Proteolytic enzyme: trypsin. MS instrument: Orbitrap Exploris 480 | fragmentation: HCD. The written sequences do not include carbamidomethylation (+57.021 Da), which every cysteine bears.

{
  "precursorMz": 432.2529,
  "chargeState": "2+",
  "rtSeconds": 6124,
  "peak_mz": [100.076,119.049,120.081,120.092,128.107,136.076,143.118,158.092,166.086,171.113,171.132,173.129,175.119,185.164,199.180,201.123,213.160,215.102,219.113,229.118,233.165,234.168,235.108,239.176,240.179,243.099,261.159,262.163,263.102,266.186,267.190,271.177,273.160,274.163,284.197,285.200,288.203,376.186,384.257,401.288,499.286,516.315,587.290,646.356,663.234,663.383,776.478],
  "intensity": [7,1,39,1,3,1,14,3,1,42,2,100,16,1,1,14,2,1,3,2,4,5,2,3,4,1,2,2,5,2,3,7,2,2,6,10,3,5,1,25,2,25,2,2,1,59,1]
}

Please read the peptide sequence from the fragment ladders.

A precursor at m/z 432.2529 with charge 2+ means a neutral mass of 862.491 Da.

y ladder (C-terminus first), start = water + proton (19.018):
y1 175.119: +156.101 = R
y2 288.203: +113.084 = L/I
y3 401.288: +113.085 = L/I
y4 516.315: +115.027 = D
y5 663.383: +147.068 = F
Step from the last y ion to MH+: 200.12 = perhaps L/I + S, or T + V (order unknown)

So far the sequence reads (200.12 Da)FDLLR, with masses in place of the unread parts. Mass does not tell L from I, so L stands for either.

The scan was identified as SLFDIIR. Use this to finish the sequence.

The gap of 200.12 is SL, calculated 200.116.
The whole peptide comes to 862.491 Da, against 862.491 measured.

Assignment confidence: almost certain
Labelled peaks:
173.129	a2
663.383	y5
120.081	Imm-F
401.288	y3
516.315	y4
175.119	y1
201.123	b2
271.177	y2-NH3
376.186	LFD internal
263.102	FD internal
233.165	LF-CO internal
288.203	y2
158.092	y1-NH3
646.356	y5-NH3
235.108	FD-CO internal
499.286	y4-NH3
261.159	LF internal
229.118	DI internal
384.257	y3-NH3